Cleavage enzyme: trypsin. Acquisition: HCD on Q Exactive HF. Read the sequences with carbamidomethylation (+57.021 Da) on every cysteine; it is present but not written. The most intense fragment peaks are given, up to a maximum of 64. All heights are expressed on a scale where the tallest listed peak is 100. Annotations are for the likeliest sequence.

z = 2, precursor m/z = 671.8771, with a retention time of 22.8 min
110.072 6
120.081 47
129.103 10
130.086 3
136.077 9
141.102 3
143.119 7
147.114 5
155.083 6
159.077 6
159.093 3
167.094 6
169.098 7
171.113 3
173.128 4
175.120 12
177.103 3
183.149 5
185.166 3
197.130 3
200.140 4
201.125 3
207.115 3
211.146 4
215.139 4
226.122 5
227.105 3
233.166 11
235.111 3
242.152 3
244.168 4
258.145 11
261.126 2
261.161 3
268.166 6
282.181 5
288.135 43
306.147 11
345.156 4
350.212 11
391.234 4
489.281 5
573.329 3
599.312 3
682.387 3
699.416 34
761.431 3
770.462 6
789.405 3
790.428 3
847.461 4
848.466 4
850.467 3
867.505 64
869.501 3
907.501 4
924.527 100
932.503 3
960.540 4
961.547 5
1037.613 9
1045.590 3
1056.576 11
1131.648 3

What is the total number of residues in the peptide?
The peptide is 13 residues long.

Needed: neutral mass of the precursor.
Result 1341.740 Da; calc: (m/z − 1.00728) × 2.

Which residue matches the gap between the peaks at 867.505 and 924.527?
Taking the difference yields 57.022, in agreement with glycine (G), residue mass 57.021.

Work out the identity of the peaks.
175.120 = y1 +R | 489.281 = y4 +SQV | 699.416 = y6 +PL | 350.212 = y6++ | 770.462 = y7 +A | 867.505 = y8 +P | 924.527 = y9 +G | 1037.613 = y10 +I | 159.077 = b2 +AS | 306.147 = b3 +F | 682.387 = y6-NH3 | 907.501 = y9-NH3 | 288.135 = b3-H2O | 141.102 = internal PA-CO | 143.119 = internal IG-CO | 155.083 = internal GP | 169.098 = internal PA | 171.113 = internal IG | 173.128 = internal LS-CO | 183.149 = internal PL-CO | 201.125 = internal LS | 211.146 = internal PL | 233.166 = internal FI-CO | 261.161 = internal FI | 268.166 = internal IGP | 282.181 = internal APL | 120.081 = F immonium

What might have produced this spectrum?
ASFIGPAPLSQVR (confidence 0.99)